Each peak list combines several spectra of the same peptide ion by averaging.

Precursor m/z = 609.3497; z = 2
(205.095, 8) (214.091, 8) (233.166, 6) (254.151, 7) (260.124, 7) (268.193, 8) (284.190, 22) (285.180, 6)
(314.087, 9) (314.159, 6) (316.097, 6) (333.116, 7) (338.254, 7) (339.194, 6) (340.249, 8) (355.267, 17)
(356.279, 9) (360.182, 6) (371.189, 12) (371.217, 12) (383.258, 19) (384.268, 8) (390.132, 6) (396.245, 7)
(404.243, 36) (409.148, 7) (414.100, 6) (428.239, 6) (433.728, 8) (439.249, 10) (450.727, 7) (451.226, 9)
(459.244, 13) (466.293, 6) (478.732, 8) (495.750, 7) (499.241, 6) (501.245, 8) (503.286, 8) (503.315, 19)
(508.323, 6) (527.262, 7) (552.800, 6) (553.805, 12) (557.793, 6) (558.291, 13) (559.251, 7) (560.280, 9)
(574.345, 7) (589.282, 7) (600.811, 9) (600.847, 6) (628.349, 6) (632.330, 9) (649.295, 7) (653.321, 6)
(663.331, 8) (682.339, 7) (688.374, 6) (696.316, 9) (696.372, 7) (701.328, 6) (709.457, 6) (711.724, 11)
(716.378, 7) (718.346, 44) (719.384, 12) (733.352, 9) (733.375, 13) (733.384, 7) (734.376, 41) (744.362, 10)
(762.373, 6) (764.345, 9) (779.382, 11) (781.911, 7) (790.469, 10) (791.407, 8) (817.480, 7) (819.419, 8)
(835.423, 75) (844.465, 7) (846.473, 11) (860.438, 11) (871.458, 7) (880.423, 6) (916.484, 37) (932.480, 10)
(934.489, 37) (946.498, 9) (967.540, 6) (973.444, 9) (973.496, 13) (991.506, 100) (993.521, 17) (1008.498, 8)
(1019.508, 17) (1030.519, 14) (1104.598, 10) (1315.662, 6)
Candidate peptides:
1) LLGVTC[Carbamidomethyl]AVGVTK (99%)
Chemical formula: C53H96N14O16S
Explained intensity: 41%
Cleavages seen: 9 of 11
Peak labels:
b3	284.190
int TC[Carbamidomethyl]A	333.116
a4	355.267
int LGVT	371.217
b4	383.258
b4 isotope	384.268
y4	404.243
b5-H2O	466.293
y5	503.315
y11 2+	552.800
y6	574.345
y7-H2O	716.378
y7	734.376
y8	835.423
b9	871.458
y9-H2O	916.484
y9	934.489
y10-H2O	973.496
y10	991.506
y11	1104.598

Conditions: The biological source of the sample is Zea mays. These are CID spectra.